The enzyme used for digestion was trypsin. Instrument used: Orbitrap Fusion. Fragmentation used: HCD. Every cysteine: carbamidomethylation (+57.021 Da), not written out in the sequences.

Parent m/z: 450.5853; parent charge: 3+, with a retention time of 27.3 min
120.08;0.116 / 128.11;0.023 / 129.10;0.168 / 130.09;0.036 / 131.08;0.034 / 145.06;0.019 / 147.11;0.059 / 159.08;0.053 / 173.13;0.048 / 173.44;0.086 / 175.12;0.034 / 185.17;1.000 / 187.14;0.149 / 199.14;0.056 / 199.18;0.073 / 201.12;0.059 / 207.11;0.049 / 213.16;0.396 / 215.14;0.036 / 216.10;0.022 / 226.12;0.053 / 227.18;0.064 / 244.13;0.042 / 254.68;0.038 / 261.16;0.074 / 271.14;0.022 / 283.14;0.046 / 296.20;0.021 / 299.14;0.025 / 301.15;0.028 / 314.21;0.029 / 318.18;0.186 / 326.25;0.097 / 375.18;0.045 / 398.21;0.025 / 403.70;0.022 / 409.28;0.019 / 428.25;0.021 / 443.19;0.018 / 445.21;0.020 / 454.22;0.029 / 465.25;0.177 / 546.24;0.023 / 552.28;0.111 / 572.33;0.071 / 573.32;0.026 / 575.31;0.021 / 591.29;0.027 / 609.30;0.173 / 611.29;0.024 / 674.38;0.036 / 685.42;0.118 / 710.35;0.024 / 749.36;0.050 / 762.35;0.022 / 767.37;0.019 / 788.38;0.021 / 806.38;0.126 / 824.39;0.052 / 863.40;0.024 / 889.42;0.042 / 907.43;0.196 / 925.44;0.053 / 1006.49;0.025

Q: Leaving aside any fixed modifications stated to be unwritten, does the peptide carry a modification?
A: No modification to report.

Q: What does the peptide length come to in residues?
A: It contains 14 residues.

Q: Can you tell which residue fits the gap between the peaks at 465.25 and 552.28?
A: Gap 87.03: serine (S), residue mass 87.03.

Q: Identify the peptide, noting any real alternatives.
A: VILVTGGTGSFGNK (0.99)

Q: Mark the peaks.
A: a2 185.17, b2 213.16, y10-H2O 907.43, y3 318.18, y4 465.25, y6 609.30, y1-H2O 129.10, y9-H2O 806.38, F immonium 120.08, y5 552.28, b3 326.25, y2 261.16, int. IL-CO 199.18, int. IL 227.18, y1 147.11, int. VT 201.12, int. TG 159.08, y10 925.44, y9 824.39, y8-H2O 749.36, int. VT-CO 173.13, y8-H2O^2+ 375.18, y2-NH3 244.13, y1-NH3 130.09, y2^2+ 131.08, y10-H2O^2+ 454.22, int. LVT 314.21, y3-NH3 301.15, y6-H2O 591.29, y11-H2O 1006.49, y7 710.35, y9-H2O^2+ 403.70, int. TGG 216.10, int. LVT-H2O 296.20, y8 767.37, int. GS 145.06

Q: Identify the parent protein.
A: UDP-N-acetylglucosamine 4,6-dehydratase (pseB, D5RFG3), residues 6 to 19.

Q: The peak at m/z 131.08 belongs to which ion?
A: For m/z 131.08, the assignment is y2^2+: the last 2 residues (NK), charge 2+.

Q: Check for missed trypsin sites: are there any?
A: It has none.